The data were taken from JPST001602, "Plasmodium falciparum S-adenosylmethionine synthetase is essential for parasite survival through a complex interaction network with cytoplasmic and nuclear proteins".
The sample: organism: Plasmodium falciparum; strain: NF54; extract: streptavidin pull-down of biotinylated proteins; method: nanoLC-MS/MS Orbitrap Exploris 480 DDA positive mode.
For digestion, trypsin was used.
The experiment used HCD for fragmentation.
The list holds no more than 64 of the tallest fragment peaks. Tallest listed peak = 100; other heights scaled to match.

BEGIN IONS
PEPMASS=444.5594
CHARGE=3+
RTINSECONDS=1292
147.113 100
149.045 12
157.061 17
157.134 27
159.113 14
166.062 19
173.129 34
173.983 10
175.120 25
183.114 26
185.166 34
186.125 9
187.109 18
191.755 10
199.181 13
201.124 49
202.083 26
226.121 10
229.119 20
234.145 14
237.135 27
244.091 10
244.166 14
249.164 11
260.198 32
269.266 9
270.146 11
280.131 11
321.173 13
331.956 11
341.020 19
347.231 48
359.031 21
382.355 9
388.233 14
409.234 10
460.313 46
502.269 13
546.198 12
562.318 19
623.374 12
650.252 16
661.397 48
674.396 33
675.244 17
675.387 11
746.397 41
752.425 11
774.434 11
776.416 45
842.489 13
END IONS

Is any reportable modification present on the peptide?
None to report.

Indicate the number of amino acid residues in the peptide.
Peptide length = 11 residues.

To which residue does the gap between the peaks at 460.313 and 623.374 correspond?
The gap equals 163.061 and corresponds to tyrosine (Y), which has a residue mass of 163.063.

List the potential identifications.
NDVHNEYISIK
Certainty: 99%
Not ruled out: none

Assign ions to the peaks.
* 147.11 = y1 +K
* 260.20 = y2 +I
* 347.23 = y3 +S
* 460.31 = y4 +I
* 623.37 = y5 +Y
* 752.43 = y6 +E
* 502.27 = y8(2+) +HN
* 202.08 = a2